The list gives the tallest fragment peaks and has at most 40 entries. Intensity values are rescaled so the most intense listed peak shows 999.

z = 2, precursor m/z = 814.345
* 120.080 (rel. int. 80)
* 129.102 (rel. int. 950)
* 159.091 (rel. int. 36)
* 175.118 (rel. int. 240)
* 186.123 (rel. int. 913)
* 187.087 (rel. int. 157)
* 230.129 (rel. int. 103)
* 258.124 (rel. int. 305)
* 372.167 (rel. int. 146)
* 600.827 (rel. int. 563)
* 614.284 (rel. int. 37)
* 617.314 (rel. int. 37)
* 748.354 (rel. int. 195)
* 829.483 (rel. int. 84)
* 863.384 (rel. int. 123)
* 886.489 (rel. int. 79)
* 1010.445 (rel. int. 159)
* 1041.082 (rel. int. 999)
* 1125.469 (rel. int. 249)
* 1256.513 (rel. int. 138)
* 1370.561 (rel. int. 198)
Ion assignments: 175.118 y1+ +R, 617.314 y5+, 748.354 y6+ +M, 863.384 y7+ +D, 1010.445 y8+ +F, 1125.469 y9+ +D, 1256.513 y10+ +M, 1370.561 y11+ +N, 258.124 b2+ +AW, 372.167 b3+ +N, 230.129 a2+, 120.080 F immonium, 159.091 W immonium
Top candidate: AWNMDFDMGQAWR
Match probability: 0.99
Not ruled out: none
Modified residues: none
Monoisotopic mass: 1626.6708 Da
Explained intensity: 35%
Cleavages seen: 8 of 12
Protein: Protein-arginine rhamnosyltransferase (earP, Q88LS1)
Residues: 327-339
Protein's organism: Pseudomonas putida
Observed mass: 1626.675 Da

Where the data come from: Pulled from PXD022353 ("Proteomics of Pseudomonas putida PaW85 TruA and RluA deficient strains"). Sample source (organism): Pseudomonas putida KT2440. Protein digestion was performed with trypsin. The instrument in this experiment was LTQ Orbitrap XL.